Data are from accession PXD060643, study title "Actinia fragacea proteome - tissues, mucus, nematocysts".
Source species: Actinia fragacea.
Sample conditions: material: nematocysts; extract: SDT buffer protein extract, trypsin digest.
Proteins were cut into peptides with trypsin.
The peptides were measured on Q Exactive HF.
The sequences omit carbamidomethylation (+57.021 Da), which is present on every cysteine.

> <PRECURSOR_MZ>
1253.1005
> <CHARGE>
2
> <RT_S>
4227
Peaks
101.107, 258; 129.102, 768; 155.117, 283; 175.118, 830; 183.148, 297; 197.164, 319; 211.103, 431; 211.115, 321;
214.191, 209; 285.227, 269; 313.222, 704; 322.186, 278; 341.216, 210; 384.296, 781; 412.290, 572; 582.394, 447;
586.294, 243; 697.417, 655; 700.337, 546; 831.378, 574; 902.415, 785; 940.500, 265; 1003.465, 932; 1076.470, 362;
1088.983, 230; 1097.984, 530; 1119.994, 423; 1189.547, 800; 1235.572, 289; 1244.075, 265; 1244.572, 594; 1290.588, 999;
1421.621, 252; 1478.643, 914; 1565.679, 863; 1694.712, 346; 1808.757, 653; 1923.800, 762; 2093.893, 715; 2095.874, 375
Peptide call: KIAVGIDNESGMTWTAMNTYFR
Conf.: very high, 99%
Close rivals: none
PTMs: none
Monoisotopic mass: 2504.1828 Da
Precursor mass error: +1.4 ppm
Intensity explained: 77%
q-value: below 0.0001
Source protein: Cytolysin tenebrosin-B (P30834)
Position in protein: 67-88
Observed mass: 2504.186 Da
Stretches of unproven order: K1-A3, G5-I6, T19-Y20
Fragment assignments:
y1+ +R 175.118
y2+ +F 322.186
y4+ +TY 586.294
y5+ +N 700.337
y6+ +M 831.378
y7+ +A 902.415
y8+ +T 1003.465
y9+ +W 1189.547
y10+ +T 1290.588
y11+ +M 1421.621
y12+ +G 1478.643
y13+ +S 1565.679
y14+ +E 1694.712
y15+ +N 1808.757
y16+ +D 1923.800
y18+ +GI 2093.893
b3+ +KIA 313.222
b4+ +V 412.290
b6+ +GI 582.394
b7+ +D 697.417
b9+ +NE 940.500
a1+ 101.107
a2+ 214.191
a3+ 285.227
a4+ 384.296
parent-H2O++ 1244.075
parent-NH3++ 1244.572
IAVG internal 341.216